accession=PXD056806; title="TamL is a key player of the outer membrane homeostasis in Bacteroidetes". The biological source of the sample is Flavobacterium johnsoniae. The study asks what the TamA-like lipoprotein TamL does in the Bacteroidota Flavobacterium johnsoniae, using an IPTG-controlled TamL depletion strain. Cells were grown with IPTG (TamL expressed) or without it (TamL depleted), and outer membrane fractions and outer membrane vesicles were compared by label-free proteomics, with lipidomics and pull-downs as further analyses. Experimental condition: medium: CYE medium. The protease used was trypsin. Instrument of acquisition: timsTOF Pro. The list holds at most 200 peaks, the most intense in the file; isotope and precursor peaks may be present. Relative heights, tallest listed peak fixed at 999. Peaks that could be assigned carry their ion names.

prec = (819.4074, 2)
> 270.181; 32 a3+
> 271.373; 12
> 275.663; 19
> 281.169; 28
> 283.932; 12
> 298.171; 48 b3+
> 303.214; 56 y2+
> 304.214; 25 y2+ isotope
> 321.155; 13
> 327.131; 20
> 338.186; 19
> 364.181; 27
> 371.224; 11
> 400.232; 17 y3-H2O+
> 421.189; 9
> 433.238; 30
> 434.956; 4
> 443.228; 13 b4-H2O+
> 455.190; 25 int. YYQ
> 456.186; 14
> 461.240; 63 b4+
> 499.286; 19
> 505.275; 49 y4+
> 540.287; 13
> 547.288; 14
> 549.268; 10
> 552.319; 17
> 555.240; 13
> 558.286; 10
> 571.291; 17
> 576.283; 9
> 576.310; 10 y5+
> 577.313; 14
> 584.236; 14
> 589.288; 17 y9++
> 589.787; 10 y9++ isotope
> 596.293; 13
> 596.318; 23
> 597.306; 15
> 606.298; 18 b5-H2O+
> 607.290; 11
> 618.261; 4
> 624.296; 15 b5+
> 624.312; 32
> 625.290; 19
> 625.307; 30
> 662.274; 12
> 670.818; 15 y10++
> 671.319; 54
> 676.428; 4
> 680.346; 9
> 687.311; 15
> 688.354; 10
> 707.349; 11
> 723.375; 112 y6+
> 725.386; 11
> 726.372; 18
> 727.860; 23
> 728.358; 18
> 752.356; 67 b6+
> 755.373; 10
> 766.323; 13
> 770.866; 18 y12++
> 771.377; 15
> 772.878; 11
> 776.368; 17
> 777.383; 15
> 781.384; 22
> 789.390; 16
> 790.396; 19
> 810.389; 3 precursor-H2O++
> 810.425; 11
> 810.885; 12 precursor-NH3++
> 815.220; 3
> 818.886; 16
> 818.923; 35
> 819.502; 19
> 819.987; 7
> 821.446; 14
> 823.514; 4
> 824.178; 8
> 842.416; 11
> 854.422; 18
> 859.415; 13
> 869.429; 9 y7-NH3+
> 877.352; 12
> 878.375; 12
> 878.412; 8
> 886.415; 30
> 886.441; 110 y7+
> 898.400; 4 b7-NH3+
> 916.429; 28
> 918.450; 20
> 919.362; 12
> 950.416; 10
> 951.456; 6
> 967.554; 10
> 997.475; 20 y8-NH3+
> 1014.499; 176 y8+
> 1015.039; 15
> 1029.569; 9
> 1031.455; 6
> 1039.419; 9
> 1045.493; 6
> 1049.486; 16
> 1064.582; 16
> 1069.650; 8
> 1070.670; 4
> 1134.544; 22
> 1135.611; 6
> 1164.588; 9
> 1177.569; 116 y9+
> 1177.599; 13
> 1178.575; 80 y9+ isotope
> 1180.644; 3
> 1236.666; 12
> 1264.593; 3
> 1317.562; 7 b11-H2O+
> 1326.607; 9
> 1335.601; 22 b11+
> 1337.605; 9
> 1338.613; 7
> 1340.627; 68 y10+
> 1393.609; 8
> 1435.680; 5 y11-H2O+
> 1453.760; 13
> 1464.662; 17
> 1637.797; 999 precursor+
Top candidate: PSIYYQYFASDKR
Assignment confidence: 99%
Alternative assignments: -
Elemental formula: C77H108N18O22 | Monoisotopic mass: 1636.7886 Da | Error: +7.1 ppm | Bond coverage: 9 of 12 | Protein: Type IX secretion system membrane protein, PorP/SprF family (SAMN05444388_108157, A0A1M5RI41) | Termini: one end was not made by the enzyme | Order not shown by the fragments: S2-I3, S10-D11, K12-R13